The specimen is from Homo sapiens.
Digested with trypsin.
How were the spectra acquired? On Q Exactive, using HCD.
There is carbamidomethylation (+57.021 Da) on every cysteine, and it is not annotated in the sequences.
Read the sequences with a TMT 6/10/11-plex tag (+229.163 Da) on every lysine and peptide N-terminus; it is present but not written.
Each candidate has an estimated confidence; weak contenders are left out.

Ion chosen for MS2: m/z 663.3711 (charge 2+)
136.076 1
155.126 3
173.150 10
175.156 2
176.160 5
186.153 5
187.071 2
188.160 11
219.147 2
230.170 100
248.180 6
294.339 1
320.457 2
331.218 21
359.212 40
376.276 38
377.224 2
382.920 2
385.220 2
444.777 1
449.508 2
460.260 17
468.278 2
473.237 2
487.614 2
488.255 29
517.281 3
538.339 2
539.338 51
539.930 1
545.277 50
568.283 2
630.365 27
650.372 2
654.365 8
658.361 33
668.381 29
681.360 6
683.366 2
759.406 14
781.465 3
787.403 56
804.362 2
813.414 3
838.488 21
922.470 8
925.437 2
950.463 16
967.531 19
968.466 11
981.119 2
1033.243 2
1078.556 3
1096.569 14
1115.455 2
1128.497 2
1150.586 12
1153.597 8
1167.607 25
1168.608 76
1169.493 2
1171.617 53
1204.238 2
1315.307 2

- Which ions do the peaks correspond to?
  y1 +K: 376.276
y2 +Y: 539.338
y3 +E: 668.381
y4 +I: 781.465
y5 +G: 838.488
y6 +E: 967.531
b1 +E: 359.212
b2 +E: 488.255
b3 +G: 545.277
b4 +I: 658.361
b5 +E: 787.403
b6 +Y: 950.463
y3-H2O: 650.372
a1: 331.218
a2: 460.260
a3: 517.281
a4: 630.365
a5: 759.406
a6: 922.470
precursor-H2O++: 654.365
int(EG): 187.071
immonium Y: 136.076
cleaved tag: 230.170

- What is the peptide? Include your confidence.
  EEGIEYK - 99%

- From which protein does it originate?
  Dihydrolipoyl dehydrogenase, mitochondrial (DLD, P09622), residues 411 to 417.

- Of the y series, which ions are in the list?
  y1, y2, y3, y4, y5 and y6.

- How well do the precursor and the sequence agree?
  The deviation from the calculated m/z of 663.3713 is -0.3 ppm.